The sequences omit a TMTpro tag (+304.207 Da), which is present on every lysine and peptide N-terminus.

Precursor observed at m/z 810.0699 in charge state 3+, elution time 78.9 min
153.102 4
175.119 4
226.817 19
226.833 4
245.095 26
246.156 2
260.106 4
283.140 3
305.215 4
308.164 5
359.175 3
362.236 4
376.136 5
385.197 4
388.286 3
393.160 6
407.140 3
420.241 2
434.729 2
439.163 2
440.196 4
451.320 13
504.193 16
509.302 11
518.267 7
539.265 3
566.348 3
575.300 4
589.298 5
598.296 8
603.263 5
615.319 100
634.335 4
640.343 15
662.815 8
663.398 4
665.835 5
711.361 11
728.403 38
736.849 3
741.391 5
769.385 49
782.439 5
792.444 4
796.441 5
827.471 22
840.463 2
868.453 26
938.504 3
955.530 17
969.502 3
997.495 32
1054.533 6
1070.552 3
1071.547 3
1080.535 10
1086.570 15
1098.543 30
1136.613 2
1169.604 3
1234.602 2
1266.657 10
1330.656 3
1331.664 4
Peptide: GFMEVETPM[Oxidation]MQVIPGGASAR (confidence 0.70); else GFMEVETP[Oxidation]MMQVIPGGASAR (confidence 0.25)
Peak annotations for the first candidate:
ion	m/z
y1	175.119
internal PM[Oxidation]	245.095
y2	246.156
internal MQ	260.106
internal PGGA	283.140
intact tag	305.215
y7²⁺	308.164
internal MQV	359.175
b1	362.236
internal PM[Oxidation]M	376.136
internal M[Oxidation]MQ	407.140
internal PM[Oxidation]MQ	504.193
b2	509.302
y6	518.267
y7-NH3	598.296
internal PM[Oxidation]MQV	603.263
y7	615.319
b3	640.343
y13²⁺	665.835
y8	728.403
a4	741.391
b4	769.385
y9	827.471
a5	840.463
b5	868.453
y10-NH3	938.504
y10	955.530
a6	969.502
b6	997.495
a7	1070.552
a7 isotope	1071.547
b7-H2O	1080.535
y11	1086.570
b7	1098.543
y12-CH4SO	1169.604
y13-CH4SO	1266.657
y13	1330.656
y13 isotope	1331.664

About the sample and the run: Protease: trypsin. Analysis was carried out on Orbitrap Fusion Lumos.